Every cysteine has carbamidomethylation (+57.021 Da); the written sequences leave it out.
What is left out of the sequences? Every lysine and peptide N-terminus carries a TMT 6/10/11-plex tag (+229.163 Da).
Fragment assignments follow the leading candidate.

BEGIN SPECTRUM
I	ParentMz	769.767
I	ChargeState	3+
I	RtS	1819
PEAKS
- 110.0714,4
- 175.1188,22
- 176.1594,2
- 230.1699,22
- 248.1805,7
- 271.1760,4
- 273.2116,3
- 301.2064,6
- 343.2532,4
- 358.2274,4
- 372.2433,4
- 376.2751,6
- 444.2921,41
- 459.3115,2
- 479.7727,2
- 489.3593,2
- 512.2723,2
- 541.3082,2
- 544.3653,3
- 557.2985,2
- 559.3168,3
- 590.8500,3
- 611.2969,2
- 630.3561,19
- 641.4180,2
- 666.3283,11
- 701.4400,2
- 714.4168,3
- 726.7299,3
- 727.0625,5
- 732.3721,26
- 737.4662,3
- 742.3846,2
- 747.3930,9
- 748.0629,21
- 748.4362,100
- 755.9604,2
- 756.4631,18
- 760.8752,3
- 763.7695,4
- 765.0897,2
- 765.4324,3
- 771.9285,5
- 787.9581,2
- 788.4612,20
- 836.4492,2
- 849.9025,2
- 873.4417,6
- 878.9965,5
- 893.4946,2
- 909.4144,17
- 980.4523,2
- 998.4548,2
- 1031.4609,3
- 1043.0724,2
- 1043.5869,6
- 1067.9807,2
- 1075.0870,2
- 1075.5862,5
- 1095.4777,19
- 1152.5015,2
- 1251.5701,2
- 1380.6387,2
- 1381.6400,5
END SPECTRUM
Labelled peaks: 376.2751 [y1+], 765.4324 [y4+], 788.4612 [y10++], 301.2064 [b1+], 372.2433 [b2+], 732.3721 [b6+], 714.4168 [b11++], 771.9285 [b12++], 836.4492 [b13++], 459.3115 [y2-CH4SO+], 701.4400 [y4-CH4SO+], 756.4631 [y10-CH4SO++], 273.2116 [a1+], 748.4362 [prec-CH4SO+++], 230.1699 [tag ion]
Candidates, best first:
  AAGSTDPAAVKDEIM(ox)K (90%)
Calculated mass: 2306.2760 Da | Share of listed intensity explained: 44% | Backbone bonds with an ion: 7 of 15 | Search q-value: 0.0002 | Species: Oceanidesulfovibrio marinus | Observed mass: 2306.279 Da | Order not shown by the fragments: G3-D6, P7-K11, I14-M15

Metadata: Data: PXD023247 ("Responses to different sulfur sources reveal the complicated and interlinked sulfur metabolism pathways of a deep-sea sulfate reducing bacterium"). The sample comes from Oceanidesulfovibrio marinus. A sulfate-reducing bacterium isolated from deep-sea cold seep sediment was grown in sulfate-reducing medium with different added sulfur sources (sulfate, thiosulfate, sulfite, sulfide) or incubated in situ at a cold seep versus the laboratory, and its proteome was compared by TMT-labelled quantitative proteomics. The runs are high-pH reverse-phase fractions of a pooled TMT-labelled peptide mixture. The sample: run type: fraction series; strain: CS1; material: cells. The proteins had been digested by trypsin. Instrument: Q Exactive Plus, HCD.